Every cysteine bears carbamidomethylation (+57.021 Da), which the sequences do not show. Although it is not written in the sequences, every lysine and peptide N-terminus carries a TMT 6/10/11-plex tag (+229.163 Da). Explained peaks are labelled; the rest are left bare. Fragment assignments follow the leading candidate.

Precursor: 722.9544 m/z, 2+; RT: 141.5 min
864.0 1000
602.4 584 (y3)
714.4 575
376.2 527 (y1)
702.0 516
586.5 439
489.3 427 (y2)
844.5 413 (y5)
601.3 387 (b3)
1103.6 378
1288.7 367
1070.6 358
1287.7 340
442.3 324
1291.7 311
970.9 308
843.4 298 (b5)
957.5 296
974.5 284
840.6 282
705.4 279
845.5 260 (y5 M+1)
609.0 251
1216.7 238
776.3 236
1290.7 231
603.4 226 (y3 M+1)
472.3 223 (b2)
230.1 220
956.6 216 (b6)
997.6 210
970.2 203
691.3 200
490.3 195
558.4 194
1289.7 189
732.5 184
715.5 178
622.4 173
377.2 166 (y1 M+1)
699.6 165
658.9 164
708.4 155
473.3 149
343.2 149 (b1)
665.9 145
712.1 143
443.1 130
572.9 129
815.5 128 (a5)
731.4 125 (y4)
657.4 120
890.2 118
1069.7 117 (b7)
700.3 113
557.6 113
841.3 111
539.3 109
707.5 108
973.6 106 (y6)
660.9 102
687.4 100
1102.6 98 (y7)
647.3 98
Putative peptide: LEEIEIIK (near certain)
Mods: only the fixed ones | Precursor error: -0.8 ppm | Explained intensity: 28% | Cleavages seen: 7 of 7 | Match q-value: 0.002 | Source protein: NFX1-type zinc finger-containing protein 1 (ZNFX1, Q9P2E3) | Location: 1640-1647 | Neutral mass: 1443.894 Da

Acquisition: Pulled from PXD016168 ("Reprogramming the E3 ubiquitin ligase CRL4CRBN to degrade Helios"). Sample organism: Homo sapiens. Recorded for this sample: run type: fraction series; strain: Jurkat; material: cells; health: T-cell acute lymphoblastic leukemia cell line; time: 4 hours; tmt channels: vehicle (DMSO) x3, ALV1 1 µM, ALV2 1 µM; fraction: 6. Protease used: trypsin. Precursors were fragmented using CID; instrument: Orbitrap Fusion Lumos. MS2 resolution: low (0.5 m/z tolerance).